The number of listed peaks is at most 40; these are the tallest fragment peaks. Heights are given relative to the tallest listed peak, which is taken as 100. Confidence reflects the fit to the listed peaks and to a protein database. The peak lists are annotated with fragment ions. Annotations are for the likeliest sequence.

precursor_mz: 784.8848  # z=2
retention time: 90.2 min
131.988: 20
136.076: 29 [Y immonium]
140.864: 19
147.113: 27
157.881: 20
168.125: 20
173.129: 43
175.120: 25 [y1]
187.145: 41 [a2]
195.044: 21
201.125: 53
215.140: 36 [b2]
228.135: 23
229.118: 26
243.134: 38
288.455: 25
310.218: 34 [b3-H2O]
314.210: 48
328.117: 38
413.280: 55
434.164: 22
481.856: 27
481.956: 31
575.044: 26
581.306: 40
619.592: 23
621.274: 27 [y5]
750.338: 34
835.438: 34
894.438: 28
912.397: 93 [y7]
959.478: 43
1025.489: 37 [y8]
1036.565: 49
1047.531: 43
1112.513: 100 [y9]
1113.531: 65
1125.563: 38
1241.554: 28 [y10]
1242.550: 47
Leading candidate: LTLESLYQAVC[+58.0055]DR
Posterior probability: 99%
Elemental formula: C67H109N17O24S
Monoisotopic mass: 1567.7552 Da
Precursor mass error: -0.1 ppm
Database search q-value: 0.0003
Source protein: Ubiquitin carboxyl-terminal hydrolase 4 (Usp4, P35123)
Protein's organism: Mus musculus
Precursor neutral mass: 1567.755 Da

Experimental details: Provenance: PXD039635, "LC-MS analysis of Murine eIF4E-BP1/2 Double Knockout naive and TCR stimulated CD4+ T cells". Taxon: Mus musculus. Recorded for this sample: material: CD4+ T cells. Peptides were produced with trypsin as the protease. Instrument: Orbitrap Fusion.